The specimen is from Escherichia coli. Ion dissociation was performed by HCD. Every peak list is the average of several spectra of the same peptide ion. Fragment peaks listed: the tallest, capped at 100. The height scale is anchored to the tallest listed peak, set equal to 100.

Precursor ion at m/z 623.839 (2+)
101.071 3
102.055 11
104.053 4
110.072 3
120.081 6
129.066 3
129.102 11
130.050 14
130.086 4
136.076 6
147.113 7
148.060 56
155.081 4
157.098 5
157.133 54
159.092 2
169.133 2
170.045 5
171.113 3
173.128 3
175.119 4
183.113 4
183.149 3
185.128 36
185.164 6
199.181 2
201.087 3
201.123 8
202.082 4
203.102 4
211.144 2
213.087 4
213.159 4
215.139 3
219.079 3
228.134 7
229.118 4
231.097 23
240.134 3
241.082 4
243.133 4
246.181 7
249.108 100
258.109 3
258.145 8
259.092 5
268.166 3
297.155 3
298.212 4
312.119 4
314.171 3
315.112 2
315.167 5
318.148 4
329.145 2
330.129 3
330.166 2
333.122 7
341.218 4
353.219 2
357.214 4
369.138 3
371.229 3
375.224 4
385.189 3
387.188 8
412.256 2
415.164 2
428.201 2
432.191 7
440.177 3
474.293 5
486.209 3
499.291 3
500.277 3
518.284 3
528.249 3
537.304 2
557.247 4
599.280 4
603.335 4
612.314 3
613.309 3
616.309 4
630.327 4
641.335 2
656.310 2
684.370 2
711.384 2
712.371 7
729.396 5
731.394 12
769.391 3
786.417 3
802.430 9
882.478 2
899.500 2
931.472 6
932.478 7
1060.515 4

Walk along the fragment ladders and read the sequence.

The 2+ precursor at m/z 623.839 corresponds to a neutral mass of 1245.663 Da.

Here is the y series, read from the C-terminus and starting from water plus a proton (19.018):
y1 148.060: +129.042 = E
y2 249.108: +101.048 = T
y? 518.284: +269.176 = maybe L/I + R; order not shown
From: last y ion; to: whole peptide (MH+); difference: 728.39 = a gap that this step does not resolve

Take a proton (1.007) as the start and read the b series from the N-terminus:
b2 185.128: +184.121 = maybe A + L/I; order not shown
b3 298.212: +113.084 = L/I
b4 412.256: +114.044 = N
b5 499.291: +87.035 = S
b6 630.327: +131.036 = M
b7 729.396: +99.069 = V
b9 899.500: +170.104 = maybe A + V, or G + L/I; order not shown
Beyond the last b ion, up to the whole peptide (MH+, less water): 329.16 = a gap that this step does not resolve

From b 899.500, y 249.108 and the neutral mass: 99.07 = V

That gives [184.121]LNSMV[170.104]VTE; these steps do not settle the rest. Leu and Ile weigh the same, so both are written L.

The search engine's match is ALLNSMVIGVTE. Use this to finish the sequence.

184.121 = AL (calculated 184.121)
170.104 = IG (calculated 170.106)
The whole peptide comes to 1245.664 Da, against 1245.663 measured.

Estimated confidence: confident, 99%
Identified fragments: y1 (148.060), y2 (249.108), y5 (518.284), b2 (185.128), b3 (298.212), b4 (412.256), b5 (499.291), b6 (630.327), b7 (729.396), b9 (899.500), y1-H2O (130.050), y2-H2O (231.097), y3-H2O (330.166), y4-H2O (387.188), b6-H2O (612.314), b7-H2O (711.384), b7-NH3 (712.371), b9-NH3 (882.478), a2 (157.133), internal GV-CO (129.102), internal GV (157.098), internal IG (171.113), internal VT-CO (173.128), internal VT-H2O (183.113), internal VI-CO (185.164), internal VT (201.123), internal NS (202.082), internal VI (213.159), internal SM (219.079), internal LN (228.134), internal GVT-H2O (240.134), internal GVT (258.145), internal LNS-H2O (297.155), internal NSM-H2O (315.112), internal LNS (315.167), internal SMV (318.148), internal NSM (333.122), internal LLN (341.218), internal IGVT (371.229), internal NSMV (432.191), immonium E (102.055), immonium M (104.053)